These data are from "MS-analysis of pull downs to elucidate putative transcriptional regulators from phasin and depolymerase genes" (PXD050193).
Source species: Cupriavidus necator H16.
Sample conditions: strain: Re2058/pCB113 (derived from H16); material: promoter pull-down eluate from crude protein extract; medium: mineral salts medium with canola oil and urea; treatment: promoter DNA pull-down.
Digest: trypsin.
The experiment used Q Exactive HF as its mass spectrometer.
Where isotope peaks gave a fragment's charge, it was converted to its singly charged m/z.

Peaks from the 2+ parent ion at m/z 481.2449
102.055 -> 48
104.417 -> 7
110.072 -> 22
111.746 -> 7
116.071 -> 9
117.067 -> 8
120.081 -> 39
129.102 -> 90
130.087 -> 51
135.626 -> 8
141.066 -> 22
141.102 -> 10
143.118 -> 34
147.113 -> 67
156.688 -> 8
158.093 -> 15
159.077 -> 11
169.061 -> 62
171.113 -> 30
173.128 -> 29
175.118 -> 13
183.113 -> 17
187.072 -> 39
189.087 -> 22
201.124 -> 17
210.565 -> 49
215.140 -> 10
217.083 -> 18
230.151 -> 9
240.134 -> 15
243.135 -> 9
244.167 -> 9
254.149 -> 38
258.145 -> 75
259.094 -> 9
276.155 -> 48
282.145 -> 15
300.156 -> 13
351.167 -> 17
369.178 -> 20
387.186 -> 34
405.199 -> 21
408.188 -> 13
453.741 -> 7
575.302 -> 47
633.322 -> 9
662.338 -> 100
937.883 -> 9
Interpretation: EGLSGLEEK
Match confidence: 99%
Mods: none
Molecular formula: C40H68N10O17
Monoisotopic mass: 960.4764 Da
Error: -1.2 ppm
Bonds covered: 6 of 8
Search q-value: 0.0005
Protein match: Phosphoribosyl-ATP pyrophosphatase (hisE, Q0K695)
Protein positions: 110-118
Protein's organism: Cupriavidus necator
Measured neutral mass: 960.475 Da
Explained peaks: 147.113 y1 | 276.155 y2 | 405.199 y3 | 575.302 y5 | 662.338 y6 | 187.072 b2 | 300.156 b3 | 387.186 b4 | 129.102 y1-H2O | 130.087 y1-NH3 | 258.145 y2-H2O | 169.061 b2-H2O | 282.145 b3-H2O | 369.178 b4-H2O | 102.055 a1 | 159.077 a2 | 143.118 GL-CO internal | 171.113 GL internal | 173.128 LS-CO internal | 183.113 LS-H2O internal | 201.124 LS internal | 215.140 LE-CO internal | 243.135 LE internal | 259.094 EE internal